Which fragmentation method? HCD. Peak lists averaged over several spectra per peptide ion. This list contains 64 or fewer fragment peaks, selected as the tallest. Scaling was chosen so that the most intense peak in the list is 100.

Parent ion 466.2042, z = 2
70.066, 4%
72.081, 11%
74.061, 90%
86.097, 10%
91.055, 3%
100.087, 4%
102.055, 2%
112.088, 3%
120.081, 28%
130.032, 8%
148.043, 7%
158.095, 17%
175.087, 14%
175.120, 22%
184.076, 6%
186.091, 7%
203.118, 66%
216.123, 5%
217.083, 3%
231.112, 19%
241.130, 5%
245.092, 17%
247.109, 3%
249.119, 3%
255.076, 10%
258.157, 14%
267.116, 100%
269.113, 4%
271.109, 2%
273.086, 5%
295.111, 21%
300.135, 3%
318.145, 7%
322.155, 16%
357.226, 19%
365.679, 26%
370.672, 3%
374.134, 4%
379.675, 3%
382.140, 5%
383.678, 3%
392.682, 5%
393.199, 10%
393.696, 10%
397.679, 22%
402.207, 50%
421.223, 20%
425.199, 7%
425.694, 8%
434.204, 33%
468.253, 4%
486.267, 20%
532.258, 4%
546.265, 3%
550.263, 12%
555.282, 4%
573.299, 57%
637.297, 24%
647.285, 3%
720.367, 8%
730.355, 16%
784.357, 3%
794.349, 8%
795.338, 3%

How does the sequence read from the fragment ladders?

Precursor: m/z 466.2042; charge: 2+; neutral mass: 930.394 Da.

y series, C-terminal end first, starting from the mass of water plus a proton (19.018):
y1 175.120: +156.102 = R
y2 322.155: +147.035 = M(+15.99)
y3 421.223: +99.068 = V
y4 550.263: +129.040 = E
y5 637.297: +87.034 = S
y6 784.357: +147.060 = F
Last y -> MH+ (whole peptide): 147.04 = M(+15.99)

Reading the b ions from the N-terminus, with a proton (1.007) as the start:
b2 295.111: +294.104 = a gap (could be F + M(+15.99), or M + Y, in either order)
b3 382.140: +87.029 = S

The matched sequence, M(ox)FSEVM(ox)R, has a theoretical mass of 930.394 Da.

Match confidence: 99%
Fragment ions: 175.120 = y1, 322.155 = y2, 421.223 = y3, 550.263 = y4, 637.297 = y5, 784.357 = y6, 392.682 = y6²⁺, 295.111 = b2, 382.140 = b3, 158.095 = y1-NH3, 258.157 = y2-CH4SO, 357.226 = y3-CH4SO, 486.267 = y4-CH4SO, 532.258 = y4-H2O, 573.299 = y5-CH4SO, 720.367 = y6-CH4SO, 383.678 = y6-H2O²⁺, 231.112 = b2-CH4SO, 318.145 = b3-CH4SO, 267.116 = a2, 434.204 = prec-CH4SO²⁺, 72.081 = imm V, 102.055 = imm E, 112.088 = imm R-NH3, 120.081 = imm F